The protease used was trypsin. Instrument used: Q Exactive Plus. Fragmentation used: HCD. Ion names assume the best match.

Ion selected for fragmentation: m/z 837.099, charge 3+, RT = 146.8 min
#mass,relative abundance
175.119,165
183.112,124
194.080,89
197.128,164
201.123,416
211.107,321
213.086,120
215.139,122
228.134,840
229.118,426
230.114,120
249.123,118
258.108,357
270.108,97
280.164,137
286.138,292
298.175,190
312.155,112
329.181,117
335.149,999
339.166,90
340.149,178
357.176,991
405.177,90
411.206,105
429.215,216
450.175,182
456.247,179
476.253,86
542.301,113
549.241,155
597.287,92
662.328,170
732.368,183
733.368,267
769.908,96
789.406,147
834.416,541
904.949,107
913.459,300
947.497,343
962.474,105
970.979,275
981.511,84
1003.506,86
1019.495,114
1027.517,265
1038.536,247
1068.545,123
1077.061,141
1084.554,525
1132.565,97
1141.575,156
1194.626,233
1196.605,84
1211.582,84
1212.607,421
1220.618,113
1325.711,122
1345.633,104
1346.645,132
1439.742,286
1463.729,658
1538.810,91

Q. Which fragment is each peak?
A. y1 at 175.119; int(LT-18) at 197.128; int(EV-28) at 201.123; b2-17 at 211.107; int(LT) at 215.139; b2 at 228.134; int(EV) at 229.118; int(QE-28) at 230.114; int(QE) at 258.108; int(LN(deam)G) at 286.138; a3 at 329.181; y2 at 335.149; b3-18 at 339.166; b3-17 at 340.149; b3 at 357.176; y3 at 450.175; b4 at 456.247; y4 at 549.241; y5 at 662.328; y6 at 733.368; y13^2+ at 769.908; y7 at 834.416; y16-17^2+ at 904.949; y16^2+ at 913.459; y8 at 947.497; y17-17^2+ at 962.474; y17^2+ at 970.979; y18^2+ at 1027.517; y19-17^2+ at 1068.545; y19^2+ at 1077.061; y9 at 1084.554; y20-18^2+ at 1132.565; y20^2+ at 1141.575; y21-18^2+ at 1196.605; y10 at 1212.607; y11 at 1325.711; y12 at 1439.742; y13 at 1538.810

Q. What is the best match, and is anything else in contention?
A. VQEVLN(deam)GTEVNLQHLTALVDC(cam)R
Conf.: secure
Next best: n/a

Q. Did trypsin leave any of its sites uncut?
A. Count: 0.

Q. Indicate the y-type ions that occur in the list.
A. y1, y2, y3, y4, y5, y6, y7, y8, y9, y10, y11, y12, y13, y16, y17, y18, y19 and y20.

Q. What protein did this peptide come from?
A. Protein tweety homolog 3 (Ttyh3, Q6P5F7), residues 346 to 367.